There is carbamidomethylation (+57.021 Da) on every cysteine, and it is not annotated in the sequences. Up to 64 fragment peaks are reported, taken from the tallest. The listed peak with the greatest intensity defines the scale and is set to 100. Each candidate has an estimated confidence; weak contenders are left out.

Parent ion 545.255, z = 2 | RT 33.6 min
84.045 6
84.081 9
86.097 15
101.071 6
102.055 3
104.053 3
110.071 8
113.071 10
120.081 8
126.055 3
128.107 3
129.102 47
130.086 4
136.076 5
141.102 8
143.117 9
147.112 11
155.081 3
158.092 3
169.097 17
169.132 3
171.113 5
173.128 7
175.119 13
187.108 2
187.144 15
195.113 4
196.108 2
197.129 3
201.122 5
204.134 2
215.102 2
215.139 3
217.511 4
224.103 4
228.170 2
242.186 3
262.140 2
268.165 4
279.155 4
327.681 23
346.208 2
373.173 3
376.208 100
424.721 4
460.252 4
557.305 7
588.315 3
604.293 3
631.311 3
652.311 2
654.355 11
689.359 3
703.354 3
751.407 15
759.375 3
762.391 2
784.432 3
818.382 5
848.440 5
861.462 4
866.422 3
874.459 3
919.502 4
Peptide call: GDVDVNVEDK
Match confidence: strong
PTMs: none | Molecular formula: C44H72N12O20 | Calculated mass: 1088.4986 Da | Explained intensity: 20% | Cleavages seen: 5 of 9 | From protein: 1-phosphatidylinositol 4,5-bisphosphate phosphodiesterase gamma-2 (Plcg2, Q8CIH5) | Taxon: Mus musculus | Precursor neutral mass: 1088.495 Da | Order not shown by the fragments: G1-V3, N6-E8
Fragment matches: y1 = 147.11; y2 = 262.14; y5 = 604.29; y6 = 703.35; y7 = 818.38; y1-H2O = 129.10; y1-NH3 = 130.09; y3-H2O = 373.17; imm E-H2O = 84.05; imm K-NH3 = 84.08; imm E = 102.06

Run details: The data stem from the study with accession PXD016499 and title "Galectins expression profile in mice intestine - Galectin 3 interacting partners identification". Organism of origin: Mus musculus. Sample conditions: strain: C57BL/6; material: jejunum enterocytes. The peptides result from digestion with trypsin. Ion dissociation was performed by HCD.